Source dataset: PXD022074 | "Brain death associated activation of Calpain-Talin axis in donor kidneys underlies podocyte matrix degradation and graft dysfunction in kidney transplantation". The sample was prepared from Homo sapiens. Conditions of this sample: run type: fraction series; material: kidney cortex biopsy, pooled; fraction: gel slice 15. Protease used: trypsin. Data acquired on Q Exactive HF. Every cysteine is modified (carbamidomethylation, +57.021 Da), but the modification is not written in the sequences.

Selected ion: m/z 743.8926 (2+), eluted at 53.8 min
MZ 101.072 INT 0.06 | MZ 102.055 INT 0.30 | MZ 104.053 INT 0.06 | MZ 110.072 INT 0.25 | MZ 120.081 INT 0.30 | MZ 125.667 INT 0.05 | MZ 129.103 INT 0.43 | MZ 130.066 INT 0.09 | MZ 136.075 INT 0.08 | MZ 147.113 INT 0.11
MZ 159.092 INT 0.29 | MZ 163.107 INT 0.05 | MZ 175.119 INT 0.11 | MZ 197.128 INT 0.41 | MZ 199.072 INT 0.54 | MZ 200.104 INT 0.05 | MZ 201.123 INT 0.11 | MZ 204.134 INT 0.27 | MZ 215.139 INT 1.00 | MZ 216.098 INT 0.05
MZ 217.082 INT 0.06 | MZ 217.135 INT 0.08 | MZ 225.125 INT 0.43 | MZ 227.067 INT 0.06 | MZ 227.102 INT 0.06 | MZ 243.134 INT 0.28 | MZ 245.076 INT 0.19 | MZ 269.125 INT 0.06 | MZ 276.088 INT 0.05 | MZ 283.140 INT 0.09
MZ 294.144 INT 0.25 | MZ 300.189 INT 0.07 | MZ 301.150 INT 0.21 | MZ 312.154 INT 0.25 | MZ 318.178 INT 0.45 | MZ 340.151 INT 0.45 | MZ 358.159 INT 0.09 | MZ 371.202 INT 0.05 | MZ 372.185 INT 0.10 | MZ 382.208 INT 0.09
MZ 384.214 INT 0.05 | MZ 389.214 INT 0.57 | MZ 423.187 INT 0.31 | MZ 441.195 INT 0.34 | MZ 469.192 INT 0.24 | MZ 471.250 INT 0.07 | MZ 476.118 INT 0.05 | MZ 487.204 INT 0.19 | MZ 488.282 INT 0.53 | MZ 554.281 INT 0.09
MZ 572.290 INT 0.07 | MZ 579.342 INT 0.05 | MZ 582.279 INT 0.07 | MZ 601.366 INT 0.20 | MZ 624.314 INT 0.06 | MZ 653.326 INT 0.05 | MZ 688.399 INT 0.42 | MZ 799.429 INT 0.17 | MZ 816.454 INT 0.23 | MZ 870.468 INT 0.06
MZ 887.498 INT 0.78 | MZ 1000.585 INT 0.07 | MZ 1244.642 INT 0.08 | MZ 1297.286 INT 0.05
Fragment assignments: [(147.113, "y1 +K"), (204.134, "y2 +G"), (318.178, "y3 +N"), (389.214, "y4 +A"), (488.282, "y5 +V"), (601.366, "y6 +I"), (688.399, "y7 +S"), (816.454, "y8 +Q"), (887.498, "y9 +A"), (1000.585, "y10 +I"), (1244.642, "y12 +S[+27.9949]E"), (243.134, "b2 +EL"), (358.159, "b3 +S[+27.9949]"), (487.204, "b4 +E"), (129.103, "y1-H2O"), (301.150, "y3-NH3"), (371.202, "y4-H2O"), (372.185, "y4-NH3"), (471.250, "y5-NH3"), (799.429, "y8-NH3"), (870.468, "y9-NH3"), (225.125, "b2-H2O"), (340.151, "b3-H2O"), (469.192, "b4-H2O"), (582.279, "b5-H2O"), (102.055, "a1"), (215.139, "a2"), (200.104, "int AQ"), (201.123, "int SI"), (216.098, "int QS"), (217.082, "int S[+27.9949]E-CO"), (227.067, "int S[+27.9949]E-H2O"), (245.076, "int S[+27.9949]E"), (300.189, "int SIV"), (101.072, "immonium Q")]
Suggested sequence: ELS[+27.9949]EIAQSIVANGK (prob. 0.90)
Mods: formylation on S3
Monoisotopic mass: 1485.7675 Da
Mass error: +2.1 ppm
Intensity explained: 67%
Bonds covered: 12 of 13
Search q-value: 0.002
Stretches of unproven order: E1-L2